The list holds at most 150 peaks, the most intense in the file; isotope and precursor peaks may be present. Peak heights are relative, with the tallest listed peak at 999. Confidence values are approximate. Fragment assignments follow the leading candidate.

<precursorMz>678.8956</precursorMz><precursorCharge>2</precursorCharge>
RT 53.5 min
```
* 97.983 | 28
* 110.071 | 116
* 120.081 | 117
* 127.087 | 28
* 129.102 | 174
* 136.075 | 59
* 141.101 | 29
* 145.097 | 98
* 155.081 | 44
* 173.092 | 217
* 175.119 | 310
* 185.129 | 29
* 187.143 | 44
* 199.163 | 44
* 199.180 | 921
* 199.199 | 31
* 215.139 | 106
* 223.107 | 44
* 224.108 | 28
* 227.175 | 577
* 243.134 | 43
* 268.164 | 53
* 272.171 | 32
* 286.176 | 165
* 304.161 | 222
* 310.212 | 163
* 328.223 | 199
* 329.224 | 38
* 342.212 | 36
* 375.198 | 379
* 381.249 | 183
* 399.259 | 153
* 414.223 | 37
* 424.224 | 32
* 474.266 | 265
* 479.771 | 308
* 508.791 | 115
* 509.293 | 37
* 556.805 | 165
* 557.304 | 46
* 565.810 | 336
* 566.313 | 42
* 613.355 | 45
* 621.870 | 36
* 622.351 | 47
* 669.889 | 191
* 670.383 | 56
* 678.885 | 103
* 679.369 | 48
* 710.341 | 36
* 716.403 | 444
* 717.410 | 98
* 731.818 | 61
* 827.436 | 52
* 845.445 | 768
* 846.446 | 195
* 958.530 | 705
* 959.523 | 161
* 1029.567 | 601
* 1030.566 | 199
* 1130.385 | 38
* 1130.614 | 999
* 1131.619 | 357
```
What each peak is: y1 +R 175.119, y2 +E 304.161, y3 +A 375.198, y4 +V 474.266, y5 +K[GG] 716.403, y6 +E 845.445, y7 +L 958.530, y7(2+) 479.771, y8 +A 1029.567, y9 +T 1130.614, y9(2+) 565.810, y10(2+) +L 622.351, b2 +LL 227.175, b3 +T 328.223, b4 +A 399.259, y6-18 827.436, y6-18(2+) 414.223, y9-18(2+) 556.805, b3-18 310.212, b4-18 381.249, a2 199.180, precursor-18(2+) 669.889, int TA-28 145.097, int TA-18 155.081, int TA 173.092, int AL 185.129, int LT-28 187.143, int LT 215.139, int LE 243.134, int LTA-18 268.164, int LTA 286.176, int K[GG]V 342.212, b3+i 329.224, y9-18(2+)+i 557.304, y9(2+)+i 566.313, y5+i 717.410, y6+i 846.446, y8+i 1030.566, y9+i 1131.619
Likeliest peptide: LLTALEK[GG]VAER
ID confidence: near certain
Chemical formula: C59H105N17O19; Monoisotopic mass: 1355.7773 Da; Mass error: -0.5 ppm; Stretches of unproven order: none

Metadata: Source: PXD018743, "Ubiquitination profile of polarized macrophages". Sample organism: Mus musculus. Experimental condition: material: macrophages; treatment: lipopolysaccharide; extract: K-ε-GG ubiquitin remnant peptide enrichment. Digestion protease: trypsin. Instrument: Q Exactive, HCD.